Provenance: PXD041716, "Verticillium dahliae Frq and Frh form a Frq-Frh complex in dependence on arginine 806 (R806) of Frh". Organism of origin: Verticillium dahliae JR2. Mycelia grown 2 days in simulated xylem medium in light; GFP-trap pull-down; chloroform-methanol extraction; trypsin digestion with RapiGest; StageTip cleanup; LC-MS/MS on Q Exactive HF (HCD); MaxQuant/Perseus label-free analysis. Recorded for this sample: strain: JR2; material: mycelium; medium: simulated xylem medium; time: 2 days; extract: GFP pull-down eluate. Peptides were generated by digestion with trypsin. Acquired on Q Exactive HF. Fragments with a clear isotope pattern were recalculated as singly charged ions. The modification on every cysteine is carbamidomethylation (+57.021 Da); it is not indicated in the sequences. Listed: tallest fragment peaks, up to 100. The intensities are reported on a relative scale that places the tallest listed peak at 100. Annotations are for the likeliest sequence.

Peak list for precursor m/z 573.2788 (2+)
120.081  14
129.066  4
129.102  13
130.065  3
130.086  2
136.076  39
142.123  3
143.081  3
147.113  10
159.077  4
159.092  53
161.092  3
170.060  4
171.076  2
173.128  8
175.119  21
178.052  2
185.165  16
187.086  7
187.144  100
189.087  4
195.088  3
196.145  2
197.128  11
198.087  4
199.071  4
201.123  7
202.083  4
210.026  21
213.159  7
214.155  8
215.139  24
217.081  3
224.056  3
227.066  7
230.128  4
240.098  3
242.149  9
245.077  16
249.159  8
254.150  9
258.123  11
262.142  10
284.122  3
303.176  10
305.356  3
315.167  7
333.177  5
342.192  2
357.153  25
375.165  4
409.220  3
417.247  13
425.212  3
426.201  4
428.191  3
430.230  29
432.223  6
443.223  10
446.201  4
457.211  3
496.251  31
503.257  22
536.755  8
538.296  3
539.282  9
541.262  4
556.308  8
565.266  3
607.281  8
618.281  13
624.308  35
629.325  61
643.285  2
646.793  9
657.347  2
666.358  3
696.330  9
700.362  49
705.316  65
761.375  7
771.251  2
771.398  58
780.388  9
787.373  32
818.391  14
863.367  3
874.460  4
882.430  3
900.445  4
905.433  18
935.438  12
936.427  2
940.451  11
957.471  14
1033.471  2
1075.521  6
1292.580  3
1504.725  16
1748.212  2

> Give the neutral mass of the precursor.
Result 1144.543 Da; calc: (m/z − 1.00728) × 2.

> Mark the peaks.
{"imm. W": 159.092, "a2": 161.092, "b2-H2O": 171.076, "y1": 175.119, "b2": 189.087, "APD internal": 284.122, "y5++": 315.167, "b3-H2O": 357.153, "b3": 375.165, "y3": 417.247, "b4-H2O": 428.191, "b4": 446.201, "y5": 629.325, "y6": 700.362, "y7": 771.398, "y8-NH3": 940.451, "y8": 957.471}

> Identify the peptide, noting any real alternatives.
1. STWAAPDLER [good, 90%]

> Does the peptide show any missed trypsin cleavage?
None.

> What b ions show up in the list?
b2, b3 and b4.

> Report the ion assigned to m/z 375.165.
At m/z 375.165: b3, corresponding to the first 3 residues (STW), charge 1+.